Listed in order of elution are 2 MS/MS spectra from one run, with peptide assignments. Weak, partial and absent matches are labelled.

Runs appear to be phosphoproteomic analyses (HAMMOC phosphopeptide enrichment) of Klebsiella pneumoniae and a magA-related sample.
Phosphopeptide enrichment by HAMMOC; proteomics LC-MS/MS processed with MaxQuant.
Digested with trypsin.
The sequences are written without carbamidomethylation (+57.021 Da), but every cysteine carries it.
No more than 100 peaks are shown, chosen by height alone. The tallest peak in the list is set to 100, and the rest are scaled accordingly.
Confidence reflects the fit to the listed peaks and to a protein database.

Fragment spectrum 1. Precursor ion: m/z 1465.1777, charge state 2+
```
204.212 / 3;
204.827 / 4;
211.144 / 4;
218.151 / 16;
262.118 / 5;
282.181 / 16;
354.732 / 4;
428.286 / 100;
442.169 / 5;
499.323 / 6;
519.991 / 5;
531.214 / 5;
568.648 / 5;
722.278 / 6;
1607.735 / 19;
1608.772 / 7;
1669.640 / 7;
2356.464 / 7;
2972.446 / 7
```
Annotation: internal PL 211.144, y2 218.151, internal NF 262.118, internal LAP 282.181, y4 428.286, y5 499.323, b7-NH3 722.278, y15 1607.735
Shortlist:
* GANFDAYAGQDIVSNASCTTNCLAPLAK (prob. 0.60)
* another sequence or form (prob. 0.40)
Measured neutral mass: 2928.341 Da

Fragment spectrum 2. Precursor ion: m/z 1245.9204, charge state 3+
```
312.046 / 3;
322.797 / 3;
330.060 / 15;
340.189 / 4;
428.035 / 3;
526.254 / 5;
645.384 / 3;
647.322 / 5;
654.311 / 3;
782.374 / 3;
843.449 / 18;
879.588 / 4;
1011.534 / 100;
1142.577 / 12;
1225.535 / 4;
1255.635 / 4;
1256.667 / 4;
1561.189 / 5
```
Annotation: internal PLE 340.189, b5 526.254, y5 647.322, b6 654.311, b8 782.374, y7 843.449, y9 1011.534, y10 1142.577
Shortlist:
* ADPLEQGAGDQGLMFGYATNETDVLMPAPVTYAHR (prob. 0.60)
* another sequence or form (prob. 0.40)
Measured neutral mass: 3734.739 Da